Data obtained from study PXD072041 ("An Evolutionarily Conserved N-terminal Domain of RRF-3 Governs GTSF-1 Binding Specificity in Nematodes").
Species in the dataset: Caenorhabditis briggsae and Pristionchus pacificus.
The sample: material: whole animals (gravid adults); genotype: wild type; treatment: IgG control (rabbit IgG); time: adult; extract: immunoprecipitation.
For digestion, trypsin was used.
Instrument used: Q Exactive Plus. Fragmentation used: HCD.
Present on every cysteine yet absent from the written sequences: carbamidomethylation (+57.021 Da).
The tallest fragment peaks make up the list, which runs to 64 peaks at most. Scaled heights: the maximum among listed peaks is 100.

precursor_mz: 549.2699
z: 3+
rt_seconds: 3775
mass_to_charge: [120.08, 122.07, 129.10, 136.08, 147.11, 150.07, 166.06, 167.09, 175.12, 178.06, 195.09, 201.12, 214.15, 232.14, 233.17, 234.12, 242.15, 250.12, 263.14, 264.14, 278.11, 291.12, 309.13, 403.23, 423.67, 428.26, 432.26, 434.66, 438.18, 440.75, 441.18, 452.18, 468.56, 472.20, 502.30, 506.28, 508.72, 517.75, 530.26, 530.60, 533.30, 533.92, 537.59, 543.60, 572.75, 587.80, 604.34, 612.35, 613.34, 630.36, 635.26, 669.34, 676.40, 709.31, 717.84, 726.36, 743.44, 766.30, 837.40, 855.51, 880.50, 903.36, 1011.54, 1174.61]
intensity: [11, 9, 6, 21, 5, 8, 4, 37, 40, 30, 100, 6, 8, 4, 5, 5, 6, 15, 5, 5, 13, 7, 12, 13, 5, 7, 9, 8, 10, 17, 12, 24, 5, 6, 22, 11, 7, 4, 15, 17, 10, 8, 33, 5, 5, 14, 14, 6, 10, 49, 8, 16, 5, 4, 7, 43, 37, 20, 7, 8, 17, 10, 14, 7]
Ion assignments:
175.12 → y1 +R
403.23 → y3 +LD
502.30 → y4 +V
630.36 → y5 +Q
743.44 → y6 +I
880.50 → y7 +H
440.75 → y7(2+)
1011.54 → y8 +M
506.28 → y8(2+)
1174.61 → y9 +Y
587.80 → y9(2+)
669.34 → y10(2+) +Y
726.36 → y11(2+) +N
530.26 → y12(3+) +H
195.09 → b2 +GH
309.13 → b3 +N
472.20 → b4 +Y
635.26 → b5 +Y
766.30 → b6 +M
903.36 → b7 +H
452.18 → b7(2+)
508.72 → b8(2+) +I
572.75 → b9(2+) +Q
612.35 → y5-18
613.34 → y5-17
717.84 → y11-17(2+)
291.12 → b3-18
167.09 → a2
543.60 → prec-17(3+)
214.15 → int IQ-28
242.15 → int IQ
250.12 → int NY-28
278.11 → int NY
441.18 → int NYY
136.08 → immonium Y
530.60 → y12(3+) M+1
Call: GHNYYMHIQVLDR (99%)
PTMs: none
Molecular formula: C73H108N22O20S
Error: +2.9 ppm
Matched intensity: 73%
Bonds covered: 11 of 12
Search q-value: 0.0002
Protein match: Fibronectin type-III domain-containing protein (WBGene00107389, A0A8R1UDF7)
Residues: 836-848